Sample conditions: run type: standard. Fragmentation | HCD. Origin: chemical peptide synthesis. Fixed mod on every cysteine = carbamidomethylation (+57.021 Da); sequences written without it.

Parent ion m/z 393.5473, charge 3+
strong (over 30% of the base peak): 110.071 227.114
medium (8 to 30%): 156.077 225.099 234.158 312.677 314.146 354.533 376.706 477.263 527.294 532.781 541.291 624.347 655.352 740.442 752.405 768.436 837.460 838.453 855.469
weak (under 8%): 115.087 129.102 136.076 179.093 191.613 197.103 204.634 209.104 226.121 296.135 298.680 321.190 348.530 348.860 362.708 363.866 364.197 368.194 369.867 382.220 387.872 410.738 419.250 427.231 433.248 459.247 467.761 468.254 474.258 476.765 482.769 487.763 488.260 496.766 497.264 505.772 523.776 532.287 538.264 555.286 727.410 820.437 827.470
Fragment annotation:
- y2 +HA, 227.11
- y3 +S, 314.15
- y4 +I, 427.23
- y5 +Q, 555.29
- y8++ +RIE, 477.26
- y9++ +Q, 541.29
- b2 +PQ, 226.12
- b3 +R, 382.22
- b3++, 191.61
- b5 +IE, 624.35
- b5++, 312.68
- b6 +Q, 752.41
- b6++, 376.71
- b7++ +I, 433.25
- b8++ +S, 476.77
- y2-H2O, 209.10
- y3-H2O, 296.14
- y5-NH3, 538.26
- y9-H2O++, 532.29
- y9-NH3++, 532.78
- b6-NH3++, 368.19
- b8-H2O++, 467.76
- b8-NH3++, 468.25
- precursor-NH3+++, 387.87
- internal SH-CO, 197.10
- internal SH, 225.10
- internal QRIE, 527.29
- imm H, 110.07
Likeliest peptide: PQRIEQISHA
P(correct): 99%
Alternative assignments: -
Calculated mass: 1177.6204 Da | Intensity explained: 63% | Residues whose order the peaks leave open: I4-E5, H9-A10